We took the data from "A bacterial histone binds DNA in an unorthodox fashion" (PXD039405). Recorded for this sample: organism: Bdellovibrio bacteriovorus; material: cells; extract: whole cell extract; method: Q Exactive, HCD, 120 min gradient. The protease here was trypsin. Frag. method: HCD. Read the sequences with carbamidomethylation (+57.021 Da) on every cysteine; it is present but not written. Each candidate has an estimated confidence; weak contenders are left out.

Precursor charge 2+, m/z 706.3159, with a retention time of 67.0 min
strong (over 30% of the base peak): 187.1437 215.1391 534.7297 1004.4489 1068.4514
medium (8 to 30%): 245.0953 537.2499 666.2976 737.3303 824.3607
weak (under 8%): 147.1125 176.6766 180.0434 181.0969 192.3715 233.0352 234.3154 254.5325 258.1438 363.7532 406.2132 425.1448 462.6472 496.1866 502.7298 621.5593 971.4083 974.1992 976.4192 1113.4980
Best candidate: TLEPM[+15.9949]SAEMMQK (99%)
Formula: C57H98N14O21S3
Calculated monoisotopic mass: 1410.6193 Da
Precursor error: -1.5 ppm
Share of listed intensity explained: 86%
Cleavages seen: 9 of 11
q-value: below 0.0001
Protein: Uncharacterized protein (Bd2456, Q6MKE2)
Order not fixed by the main ion series: T1-L2, M10-Q11
Assignments:
| m/z | ion |
|---|---|
| 147.11 | y1 |
| 187.14 | a2 |
| 215.14 | b2 |
| 245.10 | PM[+15.9949] internal |
| 258.14 | y2-NH3 |
| 406.21 | y3 |
| 502.73 | y9-CH4SO^2 |
| 534.73 | y9^2 |
| 537.25 | y4 |
| 666.30 | y5 |
| 737.33 | y6 |
| 824.36 | y7 |
| 971.41 | y8 |
| 1004.45 | y9-CH4SO |
| 1068.45 | y9 |